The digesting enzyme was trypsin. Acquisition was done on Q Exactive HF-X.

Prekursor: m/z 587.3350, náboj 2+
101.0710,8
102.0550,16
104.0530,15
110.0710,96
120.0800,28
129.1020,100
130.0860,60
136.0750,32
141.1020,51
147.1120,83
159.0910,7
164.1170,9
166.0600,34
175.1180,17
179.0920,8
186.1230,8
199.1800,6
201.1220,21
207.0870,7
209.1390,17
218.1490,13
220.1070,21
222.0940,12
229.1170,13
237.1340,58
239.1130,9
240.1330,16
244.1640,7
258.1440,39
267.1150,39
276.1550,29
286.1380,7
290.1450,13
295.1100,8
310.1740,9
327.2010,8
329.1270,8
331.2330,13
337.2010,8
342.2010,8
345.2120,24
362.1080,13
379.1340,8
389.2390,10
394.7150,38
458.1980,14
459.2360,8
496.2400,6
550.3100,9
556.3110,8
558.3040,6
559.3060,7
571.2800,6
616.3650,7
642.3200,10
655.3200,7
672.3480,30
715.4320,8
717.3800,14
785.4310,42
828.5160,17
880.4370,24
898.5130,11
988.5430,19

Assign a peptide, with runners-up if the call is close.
{"K[Carbamidomethyl]C[Carbamidomethyl]LVNLIEK": "85%", "other": "15%"}

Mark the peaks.
imm(E)	102.0550
y1-H2O	129.1020
y1-NH3	130.0860
y1	147.1120
y2-H2O	258.1440
y2	276.1550
int. LVN	327.2010
b2-NH3	329.1270
y3	389.2390
b3	459.2360
b4	558.3040
y5	616.3650
b5-NH3	655.3200
b5	672.3480
y6	715.4320
b6	785.4310
y7	828.5160
b7	898.5130
y8	988.5430

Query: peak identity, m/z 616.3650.
m/z 616.3650 is due to y5, that is, the last 5 residues (NLIEK), charge 1+.

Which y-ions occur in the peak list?
y1, y2, y3, y5, y6, y7 and y8.

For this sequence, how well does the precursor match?
Calculated m/z 587.3366 implies an error of -2.8 ppm.

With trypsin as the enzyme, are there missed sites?
Count: 0.